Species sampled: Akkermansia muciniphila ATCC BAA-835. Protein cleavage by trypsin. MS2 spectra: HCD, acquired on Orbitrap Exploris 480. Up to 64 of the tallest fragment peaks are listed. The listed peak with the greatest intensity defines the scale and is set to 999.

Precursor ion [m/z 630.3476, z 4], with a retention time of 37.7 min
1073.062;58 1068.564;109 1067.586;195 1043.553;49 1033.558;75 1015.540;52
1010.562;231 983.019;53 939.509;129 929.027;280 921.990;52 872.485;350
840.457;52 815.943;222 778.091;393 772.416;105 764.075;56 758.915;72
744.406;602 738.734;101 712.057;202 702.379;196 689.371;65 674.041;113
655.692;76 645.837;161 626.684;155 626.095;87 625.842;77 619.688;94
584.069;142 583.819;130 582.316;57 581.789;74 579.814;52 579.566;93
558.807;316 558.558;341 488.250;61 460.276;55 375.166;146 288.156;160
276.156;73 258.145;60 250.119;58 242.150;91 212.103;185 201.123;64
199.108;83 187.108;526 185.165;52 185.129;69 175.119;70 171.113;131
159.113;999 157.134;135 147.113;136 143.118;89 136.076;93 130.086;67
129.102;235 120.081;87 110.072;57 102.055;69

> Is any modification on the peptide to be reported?
The answer is no.

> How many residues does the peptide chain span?
23 residues long.

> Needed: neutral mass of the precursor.
Multiplying (m/z − 1.00728) by 4 gives a neutral mass of 2517.361 Da.

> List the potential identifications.
SVTPNYLLNLLKSRGESGEALEK (99%)

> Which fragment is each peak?
102.055 imm(E); 129.102 y(1)-18; 130.086 y(1)-17; 136.076 imm(Y); 147.113 y(1); 157.134 internal AL-28; 159.113 a(2); 171.113 internal TP-28; 185.129 internal AL; 187.108 b(2); 199.108 internal TP; 201.123 internal VT; 212.103 internal PN; 258.145 y(2)-18; 276.156 y(2); 288.156 b(3); 375.166 internal PNY; 460.276 y(4); 488.250 internal PNYL; 558.558 y(20)(4+); 558.807 y(20)(4+) 13C; 581.789 y(11)(2+); 583.819 y(21)(4+); 584.069 y(21)(4+) 13C; 619.688 y(17)(3+); 625.842 precursor-18(4+); 626.095 precursor-18(4+) 13C; 645.837 y(12)(2+); 674.041 y(18)(3+); 702.379 y(13)(2+); 712.057 y(19)(3+); 744.406 y(20)(3+); 758.915 y(14)(2+); 778.091 y(21)(3+); 815.943 y(15)(2+); 872.485 y(16)(2+); 929.027 y(17)(2+); 1010.562 y(18)(2+); 1067.586 y(19)(2+)